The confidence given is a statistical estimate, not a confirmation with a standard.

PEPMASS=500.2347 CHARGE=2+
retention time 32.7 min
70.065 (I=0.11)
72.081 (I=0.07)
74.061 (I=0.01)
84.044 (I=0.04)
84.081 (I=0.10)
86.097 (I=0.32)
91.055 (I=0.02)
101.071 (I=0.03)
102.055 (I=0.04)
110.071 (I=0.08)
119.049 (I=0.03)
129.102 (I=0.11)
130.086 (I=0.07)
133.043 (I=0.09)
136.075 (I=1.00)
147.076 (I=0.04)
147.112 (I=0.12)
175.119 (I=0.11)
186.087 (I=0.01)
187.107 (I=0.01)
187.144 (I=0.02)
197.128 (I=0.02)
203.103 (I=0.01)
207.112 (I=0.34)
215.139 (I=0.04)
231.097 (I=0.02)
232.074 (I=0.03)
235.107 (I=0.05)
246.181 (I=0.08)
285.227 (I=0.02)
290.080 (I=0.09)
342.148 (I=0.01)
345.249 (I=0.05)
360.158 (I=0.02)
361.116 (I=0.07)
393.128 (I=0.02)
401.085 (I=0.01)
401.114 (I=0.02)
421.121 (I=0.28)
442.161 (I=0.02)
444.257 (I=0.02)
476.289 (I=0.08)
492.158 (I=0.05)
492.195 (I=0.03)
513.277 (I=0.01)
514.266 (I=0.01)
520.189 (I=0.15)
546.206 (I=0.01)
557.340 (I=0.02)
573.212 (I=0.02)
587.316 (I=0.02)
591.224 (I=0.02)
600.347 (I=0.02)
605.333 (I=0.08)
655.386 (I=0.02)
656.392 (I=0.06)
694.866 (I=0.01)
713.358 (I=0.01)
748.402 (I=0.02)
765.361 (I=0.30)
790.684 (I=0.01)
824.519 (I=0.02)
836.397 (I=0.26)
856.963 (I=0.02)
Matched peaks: y1 (147.112), y2 (246.181), y3 (345.249), y4 (476.289), y5 (605.333), y6 (765.361), y7 (836.397), b2 (235.107), y1-H2O (129.102), y1-NH3 (130.086), y5-H2O (587.316), a2 (207.112), internal AC(+57.02) (232.074), internal C(+57.02)E (290.080), internal EMV-H2O (342.148), internal EMV (360.158), internal AC(+57.02)E (361.116), internal C(+57.02)EM (421.121), internal AC(+57.02)EM (492.158), internal C(+57.02)EMV (520.189), Imm-V (72.081), Imm-E-H2O (84.044), Imm-K-NH3 (84.081), Imm-E (102.055), Imm-C(cam) (133.043), Imm-Y (136.075)
Proposed sequence: YAC(+57.02)EMVVK, probability 99%
Mods: carbamidomethylation on C3 | Elemental formula: C43H70N10O13S2 | Calculated mass: 998.4565 Da | Precursor mass error: -1.7 ppm | Intensity explained: 73% | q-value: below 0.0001 | Protein's organism: Schistosoma mansoni | Stretches of unproven order: none

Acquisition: Derived from Schistosoma mansoni. Peptides were produced with trypsin as the protease. Instrument = Q Exactive HF.